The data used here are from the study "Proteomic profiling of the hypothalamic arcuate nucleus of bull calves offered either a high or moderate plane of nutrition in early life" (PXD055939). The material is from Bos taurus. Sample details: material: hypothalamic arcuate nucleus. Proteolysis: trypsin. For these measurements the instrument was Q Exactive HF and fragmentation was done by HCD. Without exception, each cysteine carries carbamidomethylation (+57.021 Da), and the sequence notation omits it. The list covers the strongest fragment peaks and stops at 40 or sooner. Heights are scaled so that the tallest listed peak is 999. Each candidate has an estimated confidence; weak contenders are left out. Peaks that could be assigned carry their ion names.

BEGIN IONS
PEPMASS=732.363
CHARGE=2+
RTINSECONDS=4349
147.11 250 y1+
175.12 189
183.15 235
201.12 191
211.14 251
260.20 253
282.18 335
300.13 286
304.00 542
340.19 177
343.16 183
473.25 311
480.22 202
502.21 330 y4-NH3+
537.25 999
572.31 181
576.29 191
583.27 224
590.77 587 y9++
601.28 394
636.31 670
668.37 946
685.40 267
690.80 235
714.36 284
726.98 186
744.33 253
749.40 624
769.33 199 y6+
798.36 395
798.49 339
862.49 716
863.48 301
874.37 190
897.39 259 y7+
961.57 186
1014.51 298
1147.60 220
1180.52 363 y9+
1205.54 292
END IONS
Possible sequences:
1. LGIPWQYSENEK - fairly high
Elemental formula: C67H98N16O21; Matched intensity: 15%; Source protein: G protein subunit alpha 12 (GNA12, E1BIL1); Residues: 116-127; Order not shown by the fragments: L1-I3, P4-W5, Y7-E11
Probable second peptide in the scan: SDIGEVILVGGM(ox)TR (2+, m/z 731.88): y1+ 175.12, y4+ 480.22, y5+ 537.25, b6+ 601.28, y6+ 636.31, y7+ 749.40